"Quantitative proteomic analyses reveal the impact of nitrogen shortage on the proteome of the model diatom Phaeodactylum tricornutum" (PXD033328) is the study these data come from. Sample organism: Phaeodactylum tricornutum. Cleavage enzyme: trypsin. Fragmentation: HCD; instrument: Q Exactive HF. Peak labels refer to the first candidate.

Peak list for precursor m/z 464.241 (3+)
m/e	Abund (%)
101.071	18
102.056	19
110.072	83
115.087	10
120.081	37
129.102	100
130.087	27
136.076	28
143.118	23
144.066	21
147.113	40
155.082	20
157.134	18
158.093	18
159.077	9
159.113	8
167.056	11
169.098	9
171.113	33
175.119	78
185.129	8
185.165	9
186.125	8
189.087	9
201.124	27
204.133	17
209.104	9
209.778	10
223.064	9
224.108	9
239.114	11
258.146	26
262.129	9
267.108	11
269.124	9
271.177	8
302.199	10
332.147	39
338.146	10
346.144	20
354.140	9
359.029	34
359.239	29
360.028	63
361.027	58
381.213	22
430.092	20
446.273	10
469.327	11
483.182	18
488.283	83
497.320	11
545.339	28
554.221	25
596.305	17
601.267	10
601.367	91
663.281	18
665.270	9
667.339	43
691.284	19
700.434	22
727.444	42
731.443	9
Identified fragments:
y1: 175.12
y3: 359.24
y4: 488.28
y5: 601.37
y6: 700.43
b3: 354.14
b4: 483.18
b5: 554.22
b6: 691.28
b6++: 346.14
y1-NH3: 158.09
y2-NH3: 271.18
a2: 189.09
a6: 663.28
internal-HEA: 338.15
immonium E: 102.06
immonium H: 110.07
Peptide: DTHEAHVIEAIR, secure
Formula: C59H95N19O20
Theoretical neutral mass: 1389.7001 Da
Explained intensity: 35%
Bonds covered: 8 of 11
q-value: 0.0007
From protein: 60S ribosomal protein L10 (PTTT1_LOCUS41520, A0A8J9TUZ2)
Organism: Phaeodactylum tricornutum
Observed mass: 1389.701 Da
Residues the ladder does not order: D1-H3, A10-I11